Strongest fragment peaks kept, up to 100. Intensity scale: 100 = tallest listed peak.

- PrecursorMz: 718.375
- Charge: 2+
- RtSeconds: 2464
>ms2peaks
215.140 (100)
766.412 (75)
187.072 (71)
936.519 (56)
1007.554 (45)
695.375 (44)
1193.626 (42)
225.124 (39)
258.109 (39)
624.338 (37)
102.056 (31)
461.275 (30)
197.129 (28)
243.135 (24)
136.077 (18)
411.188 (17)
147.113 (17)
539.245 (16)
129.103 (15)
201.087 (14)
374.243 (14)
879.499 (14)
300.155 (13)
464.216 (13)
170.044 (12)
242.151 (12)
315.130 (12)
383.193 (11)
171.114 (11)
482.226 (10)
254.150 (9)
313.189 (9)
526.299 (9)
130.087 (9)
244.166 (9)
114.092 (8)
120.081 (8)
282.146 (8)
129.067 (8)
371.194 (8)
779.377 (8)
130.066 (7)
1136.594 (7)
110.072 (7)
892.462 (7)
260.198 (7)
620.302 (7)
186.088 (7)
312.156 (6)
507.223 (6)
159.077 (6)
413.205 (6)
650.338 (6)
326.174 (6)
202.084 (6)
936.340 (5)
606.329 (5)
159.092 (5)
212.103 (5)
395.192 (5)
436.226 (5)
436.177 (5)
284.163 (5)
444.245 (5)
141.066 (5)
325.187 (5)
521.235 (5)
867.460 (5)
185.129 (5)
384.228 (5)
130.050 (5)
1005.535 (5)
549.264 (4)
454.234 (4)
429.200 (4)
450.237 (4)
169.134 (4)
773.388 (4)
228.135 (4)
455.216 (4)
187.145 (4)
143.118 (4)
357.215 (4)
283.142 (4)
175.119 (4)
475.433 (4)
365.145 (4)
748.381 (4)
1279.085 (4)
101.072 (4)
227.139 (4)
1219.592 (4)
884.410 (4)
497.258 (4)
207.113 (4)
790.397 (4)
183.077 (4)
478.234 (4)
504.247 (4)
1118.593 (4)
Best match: ELGEAGLAAYSNIK [99%]
Modified residues: none | Molecular formula: C63H102N16O22 | Explained intensity: 74% | Bonds covered: 12 of 13 | Measured neutral mass: 1434.735 Da
Marked peaks: 215.140 -> a2, 766.412 -> y7, 187.072 -> internal GE, 936.519 -> y9, 1007.554 -> y10, 695.375 -> y6, 1193.626 -> y12, 225.124 -> b2-H2O, 258.109 -> internal GEA, 624.338 -> y5, 102.056 -> a1, 461.275 -> y4, 243.135 -> b2, 136.077 -> immonium Y, 411.188 -> b4-H2O, 147.113 -> y1, 539.245 -> b6-H2O, 129.103 -> y1-H2O, 201.087 -> internal EA, 374.243 -> y3, 879.499 -> y8, 300.155 -> b3, 242.151 -> internal AGL, 315.130 -> internal GEAG, 171.114 -> internal LG, 482.226 -> b5-H2O, 313.189 -> internal AGLA, 130.087 -> y1-NH3, 282.146 -> b3-H2O, 129.067 -> internal AG, 371.194 -> internal LGEA, 1136.594 -> y11, 260.198 -> y2, 159.077 -> internal GE-CO, 202.084 -> internal SN, 606.329 -> y5-H2O, 444.245 -> y4-NH3, 185.129 -> internal LA, 429.200 -> b4, 228.135 -> internal NI, 143.118 -> internal LG-CO, 357.215 -> y3-NH3, 365.145 -> internal YSN, 101.072 -> internal AG-CO, 183.077 -> internal EA-H2O, 478.234 -> internal YSNI, 1118.593 -> y11-H2O

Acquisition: The origin of the sample is Fusarium graminearum. Experimental condition: extract: stress granule-enriched fraction. Peptides were generated by digestion with trypsin. Analysis was carried out on Q Exactive.